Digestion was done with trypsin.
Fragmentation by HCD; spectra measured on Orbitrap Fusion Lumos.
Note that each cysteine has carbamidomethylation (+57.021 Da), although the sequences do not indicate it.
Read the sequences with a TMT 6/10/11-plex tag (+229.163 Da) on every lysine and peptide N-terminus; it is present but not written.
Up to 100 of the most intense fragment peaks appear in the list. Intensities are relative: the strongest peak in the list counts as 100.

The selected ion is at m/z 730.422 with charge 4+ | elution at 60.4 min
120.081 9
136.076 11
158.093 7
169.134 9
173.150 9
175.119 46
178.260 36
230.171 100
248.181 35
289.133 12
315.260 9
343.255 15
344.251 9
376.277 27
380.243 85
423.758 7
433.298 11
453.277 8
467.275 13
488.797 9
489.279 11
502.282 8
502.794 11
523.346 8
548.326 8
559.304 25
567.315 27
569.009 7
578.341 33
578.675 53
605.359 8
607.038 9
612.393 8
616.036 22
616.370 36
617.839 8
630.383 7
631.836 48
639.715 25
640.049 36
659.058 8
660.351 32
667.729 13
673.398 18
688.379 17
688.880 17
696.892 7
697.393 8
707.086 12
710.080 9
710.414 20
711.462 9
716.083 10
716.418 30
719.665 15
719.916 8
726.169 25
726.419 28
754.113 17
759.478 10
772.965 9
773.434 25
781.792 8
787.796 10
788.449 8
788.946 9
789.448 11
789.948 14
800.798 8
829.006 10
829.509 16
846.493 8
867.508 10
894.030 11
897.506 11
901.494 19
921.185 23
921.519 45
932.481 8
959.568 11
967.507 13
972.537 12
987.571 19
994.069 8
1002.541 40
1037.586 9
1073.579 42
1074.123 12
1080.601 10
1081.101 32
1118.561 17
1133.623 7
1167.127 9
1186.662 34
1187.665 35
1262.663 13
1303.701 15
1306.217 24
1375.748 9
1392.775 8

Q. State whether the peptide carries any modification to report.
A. None.

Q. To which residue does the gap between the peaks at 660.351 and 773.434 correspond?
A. The interval measures 113.083 and matches leucine or isoleucine (L/I), residue mass 113.084.

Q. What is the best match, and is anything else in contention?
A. {"KGDSSAEELKLATQLTGPVMR": "confident"}

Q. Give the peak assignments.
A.
* 158.093 = y1-NH3
* 175.119 = y1
* 230.171 = tag ion
* 289.133 = y2-NH3
* 380.243 = b3²⁺
* 423.758 = b4²⁺
* 467.275 = b5²⁺
* 502.282 = y4
* 502.794 = b6²⁺
* 559.304 = y5
* 567.315 = b7²⁺
* 578.341 = b10³⁺
* 578.675 = b10³⁺ iso1
* 616.036 = b11³⁺
* 616.370 = b11³⁺ iso1
* 631.836 = b8²⁺
* 639.715 = b12³⁺
* 640.049 = b12³⁺ iso1
* 660.351 = y6
* 673.398 = b13³⁺
* 688.379 = b9²⁺
* 688.880 = b9²⁺ iso1
* 716.083 = b14³⁺
* 726.169 = parent-NH3⁴⁺
* 726.419 = parent-NH3⁴⁺ iso1
* 759.478 = b3
* 773.434 = y7
* 829.006 = y13²⁺
* 829.509 = y13²⁺ iso1
* 901.494 = y8
* 1002.541 = y9
* 1073.579 = y10
* 1080.601 = y18²⁺
* 1133.623 = b7
* 1186.662 = y11
* 1187.665 = y11 iso1
* 1262.663 = b8
* 1375.748 = b9
Another precursor seems to contribute: TPALVFEHVNNTDFK (3+, m/z 730.74): y1 376.277, y2 523.346, b4 612.393, b5 711.462, y6 967.507, b7 987.571